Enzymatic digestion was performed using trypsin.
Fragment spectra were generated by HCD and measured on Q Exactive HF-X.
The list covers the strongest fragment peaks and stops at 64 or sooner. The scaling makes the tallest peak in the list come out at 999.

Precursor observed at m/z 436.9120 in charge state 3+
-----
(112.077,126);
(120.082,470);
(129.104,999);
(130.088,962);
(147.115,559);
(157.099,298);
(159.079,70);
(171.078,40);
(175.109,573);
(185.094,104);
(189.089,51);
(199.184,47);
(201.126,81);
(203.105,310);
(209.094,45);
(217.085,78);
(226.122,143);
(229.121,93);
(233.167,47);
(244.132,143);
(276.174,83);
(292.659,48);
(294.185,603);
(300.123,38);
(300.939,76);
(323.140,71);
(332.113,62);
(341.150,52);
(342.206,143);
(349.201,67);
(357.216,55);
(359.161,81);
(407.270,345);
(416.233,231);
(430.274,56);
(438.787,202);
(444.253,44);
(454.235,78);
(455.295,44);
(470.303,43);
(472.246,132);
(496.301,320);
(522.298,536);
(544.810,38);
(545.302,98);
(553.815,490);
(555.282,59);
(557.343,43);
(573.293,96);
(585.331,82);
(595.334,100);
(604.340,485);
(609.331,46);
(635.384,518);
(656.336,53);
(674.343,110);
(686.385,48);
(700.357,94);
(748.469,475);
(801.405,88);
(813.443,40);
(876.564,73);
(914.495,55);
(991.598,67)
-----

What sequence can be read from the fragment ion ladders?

The neutral mass calculated from the precursor m/z 436.9120 and charge 3+ is 1307.714 Da.

y ladder, read from the C-terminal end, beginning with water plus a proton (19.018):
y1 147.115: +128.097 = K
y2 294.185: +147.070 = F
y3 407.270: +113.085 = L/I
y4 522.298: +115.028 = D
y5 635.384: +113.086 = L/I
y6 748.469: +113.085 = L/I
y7 876.564: +128.095 = K
y8 991.598: +115.034 = D
What remains between the final y ion and the whole peptide (MH+)? 317.12 = tentatively M + W, order unknown

b ladder, read from the N-terminal end, beginning with a proton (1.007):
b2 203.105: +202.098 = tentatively T + T
b 674.343: +471.238 = a gap that this step does not resolve

The complement of y 991.598 lies 115.03 from b 203.105: D

So far the sequence reads [gap 202.098]DDKLLDLFK, with masses in place of the unread parts. I and L are not distinguished.

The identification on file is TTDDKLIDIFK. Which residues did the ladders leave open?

202.098 Da is TT, whose residues add up to 202.095.
Peptide mass: 1307.697 Da (calculated).

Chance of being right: 0.99
Matched peaks: 147.115 is y1, 294.185 is y2, 407.270 is y3, 522.298 is y4, 635.384 is y5, 748.469 is y6, 876.564 is y7, 438.787 is y7^2, 991.598 is y8, 496.301 is y8^2, 553.815 is y9^2, 604.340 is y10^2, 203.105 is b2, 674.343 is b6, 129.104 is y1-H2O, 130.088 is y1-NH3, 276.174 is y2-H2O, 430.274 is y7-NH3^2, 544.810 is y9-H2O^2, 545.302 is y9-NH3^2, 595.334 is y10-H2O^2, 185.094 is b2-H2O, 300.123 is b3-H2O, 656.336 is b6-H2O, 573.293 is b10-NH3^2, 175.109 is a2, 189.089 is internal-TD-CO, 201.126 is internal-ID-CO, 217.085 is internal-TD, 229.121 is internal-ID, 244.132 is internal-DK, 332.113 is internal-TDD, 342.206 is internal-LID, 357.216 is internal-DKL, 359.161 is internal-DDK, 455.295 is internal-LIDI, 470.303 is internal-DKLI, 472.246 is internal-DDKL, 120.082 is imm(F)